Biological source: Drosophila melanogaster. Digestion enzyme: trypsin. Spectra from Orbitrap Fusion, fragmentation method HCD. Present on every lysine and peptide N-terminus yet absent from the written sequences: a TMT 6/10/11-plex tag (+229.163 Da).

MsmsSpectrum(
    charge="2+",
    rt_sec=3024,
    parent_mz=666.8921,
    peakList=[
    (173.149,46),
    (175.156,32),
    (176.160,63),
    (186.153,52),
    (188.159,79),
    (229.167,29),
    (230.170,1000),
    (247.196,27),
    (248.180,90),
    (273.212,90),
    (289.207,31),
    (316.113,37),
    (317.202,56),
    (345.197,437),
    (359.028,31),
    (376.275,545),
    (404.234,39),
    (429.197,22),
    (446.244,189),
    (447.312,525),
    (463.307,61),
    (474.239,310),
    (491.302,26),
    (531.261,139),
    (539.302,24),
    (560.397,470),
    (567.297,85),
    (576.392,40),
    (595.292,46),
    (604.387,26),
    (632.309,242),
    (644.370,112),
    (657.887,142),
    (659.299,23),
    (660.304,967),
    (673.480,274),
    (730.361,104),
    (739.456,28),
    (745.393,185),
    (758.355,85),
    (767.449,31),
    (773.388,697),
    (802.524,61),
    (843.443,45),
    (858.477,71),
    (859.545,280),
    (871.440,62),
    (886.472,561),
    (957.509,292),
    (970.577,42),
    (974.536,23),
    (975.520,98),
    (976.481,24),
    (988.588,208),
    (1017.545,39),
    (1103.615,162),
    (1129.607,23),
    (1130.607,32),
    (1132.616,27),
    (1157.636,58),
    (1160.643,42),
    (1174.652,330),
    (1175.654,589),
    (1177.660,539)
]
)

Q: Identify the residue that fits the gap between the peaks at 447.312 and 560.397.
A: Subtraction gives 113.085, which matches the residue mass of leucine or isoleucine (L/I) (113.084).

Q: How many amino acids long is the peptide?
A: The peptide has 8 residues.

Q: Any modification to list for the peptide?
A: No modification to report.

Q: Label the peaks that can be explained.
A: tag ion (230.170), b4 (660.304), b5 (773.388), b6 (886.472), y1 (376.275), y2 (447.312), y3 (560.397), b1 (345.197), b2 (474.239), b7 (957.509), y6 (859.545), y4 (673.480), a4 (632.309), y7 (988.588), a2 (446.244), a5 (745.393), p-H2O++ (657.887), b3 (531.261), a6 (858.477), y5 (802.524), a1 (317.202), y7-H2O (970.577), int EGE (316.113), int EGEI (429.197)

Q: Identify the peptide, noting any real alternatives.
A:
- DEGEILAK [near certain]